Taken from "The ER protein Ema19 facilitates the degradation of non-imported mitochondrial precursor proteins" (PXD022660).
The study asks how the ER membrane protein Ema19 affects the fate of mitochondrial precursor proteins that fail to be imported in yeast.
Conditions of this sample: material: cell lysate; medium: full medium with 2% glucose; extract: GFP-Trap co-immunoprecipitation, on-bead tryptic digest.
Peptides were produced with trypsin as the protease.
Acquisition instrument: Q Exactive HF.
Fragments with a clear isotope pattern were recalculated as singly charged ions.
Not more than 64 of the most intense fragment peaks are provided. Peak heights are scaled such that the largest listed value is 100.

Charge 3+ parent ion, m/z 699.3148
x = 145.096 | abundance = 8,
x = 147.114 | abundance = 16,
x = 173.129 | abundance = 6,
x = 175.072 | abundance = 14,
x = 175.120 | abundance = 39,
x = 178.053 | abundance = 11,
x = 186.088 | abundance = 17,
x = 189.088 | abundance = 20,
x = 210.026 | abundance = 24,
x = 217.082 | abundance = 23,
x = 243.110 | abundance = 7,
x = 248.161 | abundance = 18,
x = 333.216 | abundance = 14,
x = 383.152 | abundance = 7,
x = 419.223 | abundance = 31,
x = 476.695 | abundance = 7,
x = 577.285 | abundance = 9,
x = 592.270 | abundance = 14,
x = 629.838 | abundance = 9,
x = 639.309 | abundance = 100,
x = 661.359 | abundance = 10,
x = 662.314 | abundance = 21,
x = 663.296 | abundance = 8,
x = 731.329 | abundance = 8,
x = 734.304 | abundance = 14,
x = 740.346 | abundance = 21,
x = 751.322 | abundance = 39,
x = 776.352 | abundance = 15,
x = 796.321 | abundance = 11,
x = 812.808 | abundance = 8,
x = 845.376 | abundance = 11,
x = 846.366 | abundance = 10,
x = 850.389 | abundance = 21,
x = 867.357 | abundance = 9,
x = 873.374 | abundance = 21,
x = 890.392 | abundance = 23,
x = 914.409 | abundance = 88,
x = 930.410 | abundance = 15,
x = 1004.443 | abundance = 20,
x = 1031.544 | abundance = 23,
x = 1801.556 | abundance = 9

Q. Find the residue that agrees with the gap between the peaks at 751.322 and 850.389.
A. Gap: 99.067 | Match: valine (V) | Residue mass: 99.068

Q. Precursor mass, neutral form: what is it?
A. With 1.00728 as the proton mass, (m/z − 1.00728) × 3 = 2094.923 Da.

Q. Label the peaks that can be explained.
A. 147.114 (y1 +K) | 248.161 (y2 +T) | 419.223 (y4 +GN) | 662.314 (y6 +NE) | 776.352 (y7 +N) | 890.392 (y8 +N) | 1004.443 (y9 +N) | 217.082 (b2 +TD) | 751.322 (b6) | 850.389 (b7 +V) | 873.374 (y8-NH3) | 734.304 (b6-NH3) | 189.088 (a2)

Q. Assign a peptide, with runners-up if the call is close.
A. TDEKNYVNQNNNNEGNTK (very high, 99%)

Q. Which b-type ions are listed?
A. b2, b6 and b7.

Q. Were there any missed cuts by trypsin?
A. No cut occurred after K4, so the count is 1.

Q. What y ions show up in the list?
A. y1, y2, y4, y6, y7, y8 and y9.

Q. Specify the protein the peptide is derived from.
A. Ras-like protein 1 (RAS1, P01119, Saccharomyces cerevisiae), residues 241 to 258.